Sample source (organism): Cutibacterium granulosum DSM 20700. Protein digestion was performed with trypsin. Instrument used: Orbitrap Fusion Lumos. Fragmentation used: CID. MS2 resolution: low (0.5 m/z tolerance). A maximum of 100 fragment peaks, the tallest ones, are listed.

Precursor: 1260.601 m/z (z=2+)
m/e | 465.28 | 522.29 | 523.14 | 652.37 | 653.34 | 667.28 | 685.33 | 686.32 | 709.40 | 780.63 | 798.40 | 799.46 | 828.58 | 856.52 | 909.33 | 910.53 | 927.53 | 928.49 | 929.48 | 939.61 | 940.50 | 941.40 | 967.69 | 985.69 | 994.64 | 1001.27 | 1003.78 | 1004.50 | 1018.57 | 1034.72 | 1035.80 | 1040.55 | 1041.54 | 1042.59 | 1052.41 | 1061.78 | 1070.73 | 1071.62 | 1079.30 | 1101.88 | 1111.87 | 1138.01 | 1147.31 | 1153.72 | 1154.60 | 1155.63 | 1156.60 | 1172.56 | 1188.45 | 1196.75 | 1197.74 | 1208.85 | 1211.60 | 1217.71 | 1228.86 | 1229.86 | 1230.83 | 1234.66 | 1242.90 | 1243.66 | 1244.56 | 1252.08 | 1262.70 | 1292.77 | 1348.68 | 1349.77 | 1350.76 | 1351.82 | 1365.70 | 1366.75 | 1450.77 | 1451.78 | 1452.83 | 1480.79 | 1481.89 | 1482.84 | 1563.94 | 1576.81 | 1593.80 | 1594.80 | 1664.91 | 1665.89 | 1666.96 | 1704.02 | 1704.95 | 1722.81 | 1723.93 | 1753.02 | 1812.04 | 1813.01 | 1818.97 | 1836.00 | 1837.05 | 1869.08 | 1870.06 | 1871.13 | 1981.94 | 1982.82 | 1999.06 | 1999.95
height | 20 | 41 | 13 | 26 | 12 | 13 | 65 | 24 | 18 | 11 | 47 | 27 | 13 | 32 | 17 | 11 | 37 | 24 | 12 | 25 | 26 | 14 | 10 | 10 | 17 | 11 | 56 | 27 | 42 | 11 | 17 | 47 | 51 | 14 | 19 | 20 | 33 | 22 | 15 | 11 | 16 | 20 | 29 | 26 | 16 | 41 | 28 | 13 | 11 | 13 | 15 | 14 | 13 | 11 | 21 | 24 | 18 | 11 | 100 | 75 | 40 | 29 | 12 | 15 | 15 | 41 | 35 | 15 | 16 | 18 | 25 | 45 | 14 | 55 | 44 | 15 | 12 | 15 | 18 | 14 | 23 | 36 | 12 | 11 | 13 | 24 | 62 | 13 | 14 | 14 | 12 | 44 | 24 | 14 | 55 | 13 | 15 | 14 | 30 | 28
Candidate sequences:
- NIATDHGFTLTGHDIELYGTC(cam)GK | 0.99
Mods: carbamidomethylation on C21
Elemental formula: C109H166N30O37S
Monoisotopic mass: 2519.1751 Da
Backbone bonds with an ion: 18 of 22
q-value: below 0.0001
Measured neutral mass: 2519.187 Da
Peak assignments:
y6	685.33
y18²⁺	1003.78
b14	1480.79
y9	1040.55
y7	798.40
b17	1836.00
b14 iso1	1481.89
y10	1155.63
y12	1349.77
y5	522.29
y8	927.53
y12 iso1	1350.76
b10	1070.73
b8	856.52
b18	1999.06
y21²⁺	1147.31
b18 iso1	1999.95
y10 iso1	1156.60
y7 iso1	799.46
b6	652.37
b9-NH3	940.50
b11-H2O	1153.72
y13	1450.77
b9-H2O	939.61
y8 iso1	928.49
b16	1722.81
y6 iso1	686.32
b17 iso1	1837.05
y15	1664.91
b10 iso1	1071.62
y4	465.28
b15	1593.80
b7	709.40
b13	1365.70
y20²⁺	1111.87
b18-NH3	1981.94
b20²⁺	1079.30
y11	1292.77
b13-NH3	1348.68
b15-NH3	1576.81
b18-NH3 iso1	1982.82
b15 iso1	1594.80
y17	1869.08
y16	1812.04
y16 iso1	1813.01
b9-NH3 iso1	941.40
b12-NH3	1211.60
y5 iso1	523.14
b16-H2O	1704.95
a8	828.58
b6 iso1	653.34
y14	1563.94
b17-NH3	1818.97